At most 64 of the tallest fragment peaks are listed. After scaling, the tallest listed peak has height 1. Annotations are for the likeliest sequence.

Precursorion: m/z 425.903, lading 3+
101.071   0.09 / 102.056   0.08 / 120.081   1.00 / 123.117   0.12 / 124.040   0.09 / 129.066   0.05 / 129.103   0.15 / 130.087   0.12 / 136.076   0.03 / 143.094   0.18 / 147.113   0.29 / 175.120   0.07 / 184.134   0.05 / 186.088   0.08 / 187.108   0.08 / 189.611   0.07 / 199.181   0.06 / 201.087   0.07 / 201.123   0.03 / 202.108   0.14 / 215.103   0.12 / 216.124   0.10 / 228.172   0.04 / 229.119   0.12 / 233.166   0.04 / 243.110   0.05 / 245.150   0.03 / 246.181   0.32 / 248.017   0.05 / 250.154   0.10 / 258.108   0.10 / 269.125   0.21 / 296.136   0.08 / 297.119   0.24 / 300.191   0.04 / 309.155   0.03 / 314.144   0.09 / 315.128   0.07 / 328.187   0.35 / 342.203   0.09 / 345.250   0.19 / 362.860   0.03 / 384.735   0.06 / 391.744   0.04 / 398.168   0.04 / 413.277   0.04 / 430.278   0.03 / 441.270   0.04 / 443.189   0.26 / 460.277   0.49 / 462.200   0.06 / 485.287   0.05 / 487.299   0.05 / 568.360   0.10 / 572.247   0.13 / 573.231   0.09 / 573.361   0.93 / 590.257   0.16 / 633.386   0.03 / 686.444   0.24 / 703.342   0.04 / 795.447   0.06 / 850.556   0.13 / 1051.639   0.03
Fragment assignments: y1 +K at 147.113; y2 +V at 246.181; y3 +V at 345.250; y4 +D at 460.277; y5 +L at 573.361; y6 +L at 686.444; b2 +QG at 186.088; b3 +G at 243.110; b4 +A at 314.144; b5 +E at 443.189; b6 +F at 590.257; b7 +L at 703.342; y1-H2O at 129.103; y1-NH3 at 130.087; y2-H2O at 228.172; b4-H2O at 296.136; b4-NH3 at 297.119; b6-H2O at 572.247; b6-NH3 at 573.231; a1 at 101.071; int(GA) at 129.066; int(DV-CO) at 187.108; int(AE) at 201.087; int(LD-CO) at 201.123; int(DV) at 215.103; int(LD) at 229.119; int(GAE) at 258.108; int(GGAE) at 315.128; int(LDV) at 328.187; int(LLD) at 342.203; int(LLDV) at 441.270; imm. E at 102.056; imm. F at 120.081
Rank 1: QGGAEFLLDVVK
Estimated probability: 99%
Formula: C58H94N14O18; Protein match: Kinesin-like protein (Tb10.61.1750, Q388B7); Species: Trypanosoma brucei

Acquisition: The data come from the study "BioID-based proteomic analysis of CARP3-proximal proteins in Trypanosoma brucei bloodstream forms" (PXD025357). Source species: Trypanosoma brucei. Sample details: material: cells; time: bloodstream form. enzyme=trypsin. Spectra were acquired on Q Exactive. Fragment peaks have been charge-reduced to 1+ wherever their charge could be determined.